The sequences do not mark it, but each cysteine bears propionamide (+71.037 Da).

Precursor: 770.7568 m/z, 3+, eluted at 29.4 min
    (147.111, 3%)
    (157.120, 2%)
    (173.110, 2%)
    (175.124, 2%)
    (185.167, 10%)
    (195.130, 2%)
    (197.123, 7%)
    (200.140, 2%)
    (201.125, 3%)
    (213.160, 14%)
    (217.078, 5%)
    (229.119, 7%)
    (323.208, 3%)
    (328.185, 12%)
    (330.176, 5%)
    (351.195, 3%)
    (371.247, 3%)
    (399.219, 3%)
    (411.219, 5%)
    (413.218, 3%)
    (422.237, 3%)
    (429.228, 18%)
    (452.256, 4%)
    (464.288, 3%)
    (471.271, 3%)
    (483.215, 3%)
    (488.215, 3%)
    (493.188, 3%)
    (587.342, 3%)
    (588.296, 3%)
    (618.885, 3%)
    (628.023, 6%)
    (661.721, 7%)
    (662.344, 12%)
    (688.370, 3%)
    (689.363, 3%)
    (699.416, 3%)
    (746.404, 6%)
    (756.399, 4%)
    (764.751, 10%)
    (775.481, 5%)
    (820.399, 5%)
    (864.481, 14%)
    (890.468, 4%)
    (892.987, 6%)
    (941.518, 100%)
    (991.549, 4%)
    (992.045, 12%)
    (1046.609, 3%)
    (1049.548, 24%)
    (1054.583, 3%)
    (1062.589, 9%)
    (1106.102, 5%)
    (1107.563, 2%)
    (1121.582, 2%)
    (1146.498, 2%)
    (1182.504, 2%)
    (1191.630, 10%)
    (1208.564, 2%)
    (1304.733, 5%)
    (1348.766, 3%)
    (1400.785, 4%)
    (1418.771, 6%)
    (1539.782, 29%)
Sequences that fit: {"VLDTPGPVLNLEATDIKQTSAK": "99%"}
Formula: C101H172N26O35 | Theoretical neutral mass: 2309.2478 Da | Precursor mass error: +0.3 ppm | Matched intensity: 64% | Bonds covered: 12 of 21 | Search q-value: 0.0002 | Protein match: Titin (A0A8P4FY84) | Location: 11434-11455 | Species: Dicentrarchus labrax | Residues whose order the peaks leave open: P7-L9, N10-L11, T14-D15, I16-A21
Assignments: 941.518 is y18 2+ | 1049.548 is y20 2+ | 429.228 is b4 | 213.160 is b2 | 864.481 is y16 2+ | 662.344 is b7-H2O | 992.045 is y19 2+ | 328.185 is b3 | 185.167 is a2 | 764.751 is parent-H2O 3+ | 1191.630 is y11 | 1062.589 is y10 | 229.119 is int LD | 892.987 is y17 2+ | 1418.771 is y13 | 775.481 is y7 | 411.219 is b4-H2O | 1106.102 is y21 2+ | 991.549 is y9 | 147.111 is y1 | 201.125 is y2-NH3 | 464.288 is int PGPVL | 200.140 is y2-H2O

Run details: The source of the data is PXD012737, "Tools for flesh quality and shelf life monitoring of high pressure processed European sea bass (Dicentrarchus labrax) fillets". Species sampled: Dicentrarchus labrax. Myofibrillar (Tris/DTT/SDS) or sarcoplasmic (Tris) muscle extracts, acrylamide alkylation, short-GeLC in-gel trypsin digestion, C18 cleanup; nanoLC ChromXP C18 45 min gradient, TripleTOF 5600, IDA library of pooled mixture then SWATH per pool. Cleavage enzyme: trypsin. The measurements were made on TripleTOF 5600.